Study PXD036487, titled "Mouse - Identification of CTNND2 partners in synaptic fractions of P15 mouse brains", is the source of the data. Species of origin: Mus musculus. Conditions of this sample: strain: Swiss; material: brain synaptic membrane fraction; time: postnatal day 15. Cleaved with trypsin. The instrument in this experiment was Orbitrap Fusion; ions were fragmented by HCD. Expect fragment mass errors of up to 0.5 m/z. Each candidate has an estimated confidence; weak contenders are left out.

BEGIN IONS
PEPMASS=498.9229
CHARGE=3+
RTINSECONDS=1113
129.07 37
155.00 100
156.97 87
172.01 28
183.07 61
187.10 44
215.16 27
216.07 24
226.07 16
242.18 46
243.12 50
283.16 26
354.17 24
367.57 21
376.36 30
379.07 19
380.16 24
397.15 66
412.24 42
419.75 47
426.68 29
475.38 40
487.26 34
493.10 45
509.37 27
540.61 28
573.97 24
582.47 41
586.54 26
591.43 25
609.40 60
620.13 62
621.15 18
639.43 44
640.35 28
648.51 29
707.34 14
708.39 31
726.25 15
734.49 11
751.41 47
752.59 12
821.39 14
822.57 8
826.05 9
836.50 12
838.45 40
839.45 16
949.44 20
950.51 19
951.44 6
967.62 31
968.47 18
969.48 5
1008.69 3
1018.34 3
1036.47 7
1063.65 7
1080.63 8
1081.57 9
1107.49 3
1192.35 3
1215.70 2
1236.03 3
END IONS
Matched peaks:
397.15  y3 +HQL
751.41  y6 +PKE
376.36  y6^2+
838.45  y7 +S
419.75  y7^2+
967.62  y8 +E
591.43  y10^2+ +TI
620.13  y11^2+ +G
648.51  y12^2+ +G
242.18  y2-H2O
379.07  y3-H2O
380.16  y3-NH3
821.39  y7-NH3
949.44  y8-H2O
1063.65  y9-NH3
183.07  b2-NH3
726.25  b8-H2O
412.24  b9-H2O^2+
609.40  b12-H2O^2+
172.01  a2
540.61  y9^2+ or b11-H2O^2+
493.10  prec-H2O^3+
752.59  y6 isotope
822.57  y7-NH3 isotope
839.45  y7 isotope
968.47  y8 isotope
Assignment: QAGGTIESPKEHQL (firm, 99%)
Modified residues: none | Error: -0.4 ppm | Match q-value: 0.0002 | Source protein: Protocadherin 9 (Pcdh9, F8VPK8) | Neutral mass: 1493.747 Da | Residues whose order the peaks leave open: Q1-A2, T5-I6, P9-E11, H12-L14